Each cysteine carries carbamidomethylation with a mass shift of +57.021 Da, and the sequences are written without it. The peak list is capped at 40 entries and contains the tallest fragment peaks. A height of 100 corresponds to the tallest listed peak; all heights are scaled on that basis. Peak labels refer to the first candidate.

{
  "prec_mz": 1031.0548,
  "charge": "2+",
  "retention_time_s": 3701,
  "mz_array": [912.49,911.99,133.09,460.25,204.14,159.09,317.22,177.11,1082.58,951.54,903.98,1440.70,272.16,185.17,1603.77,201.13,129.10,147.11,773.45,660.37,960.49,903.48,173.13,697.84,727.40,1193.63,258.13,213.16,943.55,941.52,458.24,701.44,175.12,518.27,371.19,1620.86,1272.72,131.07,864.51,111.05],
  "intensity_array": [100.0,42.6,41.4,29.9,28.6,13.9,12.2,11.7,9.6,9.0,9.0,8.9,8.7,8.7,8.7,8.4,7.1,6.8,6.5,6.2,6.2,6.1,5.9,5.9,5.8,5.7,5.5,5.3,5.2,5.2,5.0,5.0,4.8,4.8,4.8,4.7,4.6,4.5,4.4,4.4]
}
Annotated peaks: 129.10 (y1-H2O), 147.11 (y1), 159.09 (imm(W)), 185.17 (a2), 213.16 (b2), 460.25 (y4), 660.37 (y6), 773.45 (y7), 943.55 (y9), 1272.72 (y12)
Putative IDs:
1. VIGSDVW(+31.99)TDLAVLSIPSEK [0.30]

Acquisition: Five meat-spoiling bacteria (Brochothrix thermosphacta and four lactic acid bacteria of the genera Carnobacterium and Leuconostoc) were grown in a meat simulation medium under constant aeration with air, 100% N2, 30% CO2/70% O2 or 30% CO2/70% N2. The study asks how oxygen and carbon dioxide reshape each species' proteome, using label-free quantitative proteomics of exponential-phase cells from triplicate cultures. Experimental condition: material: bacterial cells; medium: meat simulation medium; time: exponential growth phase. The proteins were cleaved with trypsin. Fragmentation: HCD; instrument: Q Exactive HF-X.